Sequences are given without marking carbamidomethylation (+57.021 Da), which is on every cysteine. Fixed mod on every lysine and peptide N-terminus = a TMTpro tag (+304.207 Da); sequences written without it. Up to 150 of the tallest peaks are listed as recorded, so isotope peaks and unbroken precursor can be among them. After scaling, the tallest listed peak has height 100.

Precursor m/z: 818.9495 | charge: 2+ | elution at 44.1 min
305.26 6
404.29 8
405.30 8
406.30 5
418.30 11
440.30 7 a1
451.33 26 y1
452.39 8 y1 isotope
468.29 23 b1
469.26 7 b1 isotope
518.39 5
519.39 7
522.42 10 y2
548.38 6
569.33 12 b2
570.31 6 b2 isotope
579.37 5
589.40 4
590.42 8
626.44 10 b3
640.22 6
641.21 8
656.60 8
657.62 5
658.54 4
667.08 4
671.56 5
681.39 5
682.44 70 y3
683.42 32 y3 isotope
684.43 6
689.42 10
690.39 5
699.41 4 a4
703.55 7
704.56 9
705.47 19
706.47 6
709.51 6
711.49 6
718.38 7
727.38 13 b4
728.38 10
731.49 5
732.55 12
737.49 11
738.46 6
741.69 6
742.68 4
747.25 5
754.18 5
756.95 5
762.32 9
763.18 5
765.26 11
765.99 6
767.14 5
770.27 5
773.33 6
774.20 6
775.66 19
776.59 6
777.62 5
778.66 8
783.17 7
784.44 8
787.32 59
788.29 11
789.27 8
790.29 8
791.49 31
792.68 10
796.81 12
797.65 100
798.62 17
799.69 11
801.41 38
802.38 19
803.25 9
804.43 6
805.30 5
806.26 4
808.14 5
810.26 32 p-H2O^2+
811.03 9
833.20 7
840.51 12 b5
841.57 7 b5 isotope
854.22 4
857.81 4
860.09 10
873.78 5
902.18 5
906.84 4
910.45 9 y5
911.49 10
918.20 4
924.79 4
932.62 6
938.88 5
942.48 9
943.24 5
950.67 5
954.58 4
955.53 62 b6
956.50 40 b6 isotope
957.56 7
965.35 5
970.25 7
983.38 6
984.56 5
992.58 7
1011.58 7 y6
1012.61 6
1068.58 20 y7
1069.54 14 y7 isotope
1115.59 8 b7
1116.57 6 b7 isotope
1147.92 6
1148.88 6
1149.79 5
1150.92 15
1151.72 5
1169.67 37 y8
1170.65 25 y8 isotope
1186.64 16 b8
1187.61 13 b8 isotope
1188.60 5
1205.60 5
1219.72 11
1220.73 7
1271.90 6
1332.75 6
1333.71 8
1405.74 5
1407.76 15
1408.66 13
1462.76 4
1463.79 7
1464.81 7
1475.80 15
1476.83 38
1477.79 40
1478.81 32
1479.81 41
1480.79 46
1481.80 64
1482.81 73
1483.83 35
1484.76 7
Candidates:
  YTGTLDCAK 99%
Mods: only the fixed ones | Theoretical neutral mass: 1635.8787 Da | Bonds covered: 8 of 8 | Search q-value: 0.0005 | Protein match: Mitochondrial carnitine/acylcarnitine carrier protein (SLC25A20, O43772) | Residues: 149-157 | Taxon: Homo sapiens | Order taken from the database: none

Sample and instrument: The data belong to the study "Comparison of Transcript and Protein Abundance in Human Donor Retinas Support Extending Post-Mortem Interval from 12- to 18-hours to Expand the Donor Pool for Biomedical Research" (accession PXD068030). Organism of origin: Homo sapiens. Sample details: material: retina (macular punch inferior to fovea); mixed in multiplex: post-mortem interval 12 h and 18 h, 7 donors; fraction: high pH fraction 27% acetonitrile. Cleaved with trypsin. The instrument in this experiment was Orbitrap Eclipse; ions were fragmented by CID. MS2 resolution: low (0.5 m/z tolerance).